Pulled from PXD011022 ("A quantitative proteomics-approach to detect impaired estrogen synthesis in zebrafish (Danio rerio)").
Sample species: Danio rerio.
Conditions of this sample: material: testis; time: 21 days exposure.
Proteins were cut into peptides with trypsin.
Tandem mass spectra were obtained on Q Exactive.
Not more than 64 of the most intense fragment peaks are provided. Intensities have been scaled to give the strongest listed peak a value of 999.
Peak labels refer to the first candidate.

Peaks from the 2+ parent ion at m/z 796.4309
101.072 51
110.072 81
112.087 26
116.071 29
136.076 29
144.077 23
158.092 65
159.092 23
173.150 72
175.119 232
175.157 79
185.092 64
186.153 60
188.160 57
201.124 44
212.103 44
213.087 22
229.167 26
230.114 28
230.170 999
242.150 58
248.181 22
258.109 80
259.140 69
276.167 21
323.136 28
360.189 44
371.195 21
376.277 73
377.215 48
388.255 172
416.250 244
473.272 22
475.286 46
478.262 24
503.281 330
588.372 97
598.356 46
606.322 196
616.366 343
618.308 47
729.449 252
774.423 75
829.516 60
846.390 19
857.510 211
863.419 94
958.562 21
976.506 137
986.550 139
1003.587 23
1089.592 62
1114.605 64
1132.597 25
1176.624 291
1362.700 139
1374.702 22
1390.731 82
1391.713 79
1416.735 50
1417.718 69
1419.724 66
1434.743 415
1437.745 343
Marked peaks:
175.12  y1
276.17  y2
377.22  y3
478.26  y4
606.32  y5
863.42  y7
976.51  y8
1089.59  y9
1176.62  y10
416.25  b1
503.28  b2
616.37  b3
729.45  b4
857.51  b5
986.55  b6
1114.61  b7
158.09  y1-NH3
259.14  y2-NH3
360.19  y3-NH3
846.39  y7-NH3
598.36  b3-H2O
388.26  a1
475.29  a2
588.37  a3
829.52  a5
958.56  a6
201.12  SL internal
212.10  QT-H2O internal
230.11  QT internal
242.15  LQ internal
258.11  QE internal
371.20  LQE internal
101.07  Q immonium
112.09  R-NH3 immonium
159.09  W immonium
230.17  whole tag
Potential peptides:
#1 [TMT6plex]-WSLLQEQTTTR: very strong
Theoretical neutral mass: 1590.8569 Da | Precursor error: -6.0 ppm | Explained intensity: 69% | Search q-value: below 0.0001 | Measured neutral mass: 1590.847 Da